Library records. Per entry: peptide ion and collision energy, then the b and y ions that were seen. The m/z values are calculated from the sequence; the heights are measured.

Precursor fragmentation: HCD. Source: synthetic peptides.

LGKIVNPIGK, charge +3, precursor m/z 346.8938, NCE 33
147.113 ... 3000 <y1>
171.113 ... 600 <b2>
204.134 ... 10000 <y2>
207.639 ... 3000 <y4^2>
299.208 ... 2900 <b3>
317.218 ... 3501 <y3>
412.292 ... 2700 <b4>
414.271 ... 7798 <y4>
434.784 ... 100 <y8^2>
463.295 ... 200 <y9^2>
511.360 ... 1300 <b5>
528.314 ... 1600 <y5>
625.403 ... 600 <b6>
627.382 ... 1801 <y6>
722.456 ... 200 <b7>
740.466 ... 1801 <y7>

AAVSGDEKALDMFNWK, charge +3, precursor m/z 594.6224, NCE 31
143.081 ... 2900 <b2>
147.113 ... 900 <y1>
242.150 ... 1100 <b3>
329.182 ... 700 <b4>
333.192 ... 1500 <y2>
447.235 ... 1000 <y3>
501.230 ... 300 <b6>
576.797 ... 900 <y9^2>
594.303 ... 1801 <y4>
641.318 ... 1300 <y10^2>
698.832 ... 400 <y11^2>
725.344 ... 2000 <y5>
727.343 ... 2700 <y12^2>
770.859 ... 10000 <y13^2>
820.393 ... 3999 <y14^2>
829.405 ... 500 <b9>
840.371 ... 2300 <y6>
855.911 ... 800 <y15^2>
953.455 ... 2000 <y7>
1024.492 ... 2900 <y8>
1152.587 ... 600 <y9>
1281.630 ... 200 <y10>

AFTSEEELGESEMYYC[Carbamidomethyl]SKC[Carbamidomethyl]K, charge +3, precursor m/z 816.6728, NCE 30
147.113 ... 1100 <y1>
219.113 ... 6401 <b2>
307.143 ... 3101 <y2>
320.160 ... 3101 <b3>
435.238 ... 900 <y3>
504.717 ... 700 <y7^2>
522.270 ... 2900 <y4>
570.238 ... 1300 <y8^2>
678.275 ... 1500 <y10^2>
682.301 ... 3799 <y5>
742.796 ... 800 <y11^2>
771.307 ... 7202 <y12^2>
827.849 ... 4500 <y13^2>
845.364 ... 4800 <y6>
892.370 ... 3101 <y14^2>
956.892 ... 4500 <y15^2>
1008.428 ... 4199 <y7>
1021.413 ... 3799 <y16^2>
1064.929 ... 6602 <y17^2>
1115.453 ... 10000 <y18^2>
1139.468 ... 2300 <y8>
1268.511 ... 1500 <y9>
1355.543 ... 2500 <y10>
1484.585 ... 700 <y11>
1541.607 ... 2900 <y12>

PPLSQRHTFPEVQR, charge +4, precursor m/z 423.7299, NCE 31
175.119 ... 2100 <y1>
195.113 ... 200 <b2>
201.627 ... 200 <y3^2>
272.821 ... 500 <b7^3>
303.178 ... 3301 <y2>
306.503 ... 1000 <b8^3>
308.197 ... 300 <b3>
314.674 ... 7300 <y5^2>
340.198 ... 1300 <b6^2>
355.526 ... 300 <b9^3>
388.208 ... 400 <y6^2>
395.229 ... 500 <b4>
402.246 ... 7700 <y3>
408.727 ... 2700 <b7^2>
459.251 ... 3899 <b8^2>
531.289 ... 6401 <y4>
532.286 ... 1700 <y13^3>
532.785 ... 5601 <b9^2>
628.341 ... 10000 <y5>
645.833 ... 1400 <b11^2>
679.389 ... 700 <b6>
692.858 ... 900 <y11^2>
749.400 ... 500 <y12^2>
775.410 ... 300 <y6>
816.448 ... 100 <b7>

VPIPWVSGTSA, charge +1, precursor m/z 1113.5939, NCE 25
407.265 ... 400 <b4>
521.257 ... 600 <y6>
593.345 ... 1300 <b5>
692.413 ... 2600 <b6>
779.445 ... 700 <b7>
804.389 ... 10000 <y8>
836.466 ... 600 <b8>
917.473 ... 700 <y9>
937.514 ... 1100 <b9>
1014.525 ... 500 <y10>
1024.546 ... 800 <b10>

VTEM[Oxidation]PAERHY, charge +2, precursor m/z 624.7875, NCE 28
201.123 ... 800 <b2>
330.166 ... 1700 <b3>
460.208 ... 1801 <y7^2>
475.241 ... 1000 <y3>
477.201 ... 1100 <b4>
524.729 ... 2400 <y8^2>
575.253 ... 3701 <y9^2>
772.374 ... 10000 <y6>
919.409 ... 1300 <y7>
930.435 ... 900 <b8>
1048.452 ... 1300 <y8>

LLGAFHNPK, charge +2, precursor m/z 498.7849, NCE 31
147.113 ... 300 <y1>
227.175 ... 1700 <b2>
244.166 ... 700 <y2>
284.197 ... 800 <b3>
321.672 ... 500 <y5^2>
357.190 ... 500 <y6^2>
358.208 ... 1500 <y3>
385.701 ... 3000 <y7^2>
442.243 ... 2600 <y8^2>
495.267 ... 1400 <y4>
639.361 ... 100 <b6>
642.336 ... 1400 <y5>
713.373 ... 700 <y6>
770.394 ... 10000 <y7>
883.478 ... 1400 <y8>

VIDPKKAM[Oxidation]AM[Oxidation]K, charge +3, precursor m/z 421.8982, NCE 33
147.113 ... 1025 <y1>
213.160 ... 1282 <b2>
294.148 ... 513 <y2>
328.187 ... 513 <b3>
356.180 ... 385 <y6^2>
365.185 ... 513 <y3>
420.228 ... 1282 <y7^2>
468.754 ... 10000 <y8^2>
512.221 ... 256 <y4>
526.267 ... 1154 <y9^2>
582.809 ... 513 <y10^2>
583.258 ... 1282 <y5>
711.353 ... 2435 <y6>
839.448 ... 897 <y7>
936.501 ... 256 <y8>

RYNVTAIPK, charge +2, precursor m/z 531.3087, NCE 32
147.113 ... 1300 <y1>
244.166 ... 10000 <y2>
317.669 ... 100 <b5^2>
357.250 ... 200 <y3>
434.215 ... 100 <b3>
533.283 ... 200 <b4>
634.331 ... 300 <b5>
705.368 ... 4500 <b6>
818.452 ... 8101 <b7>

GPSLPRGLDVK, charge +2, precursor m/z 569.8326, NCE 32
147.113 ... 3101 <y1>
155.081 ... 500 <b2>
242.114 ... 1200 <b3>
246.181 ... 6401 <y2>
355.198 ... 100 <b4>
361.208 ... 200 <y3>
447.246 ... 200 <b9^2>
449.279 ... 200 <y8^2>
492.795 ... 100 <y9^2>
541.322 ... 400 <y10^2>
608.352 ... 200 <b6>
778.457 ... 200 <b8>
784.468 ... 2300 <y7>
893.484 ... 10000 <b9>
897.552 ... 400 <y8>
984.584 ... 1000 <y9>
992.552 ... 1300 <b10>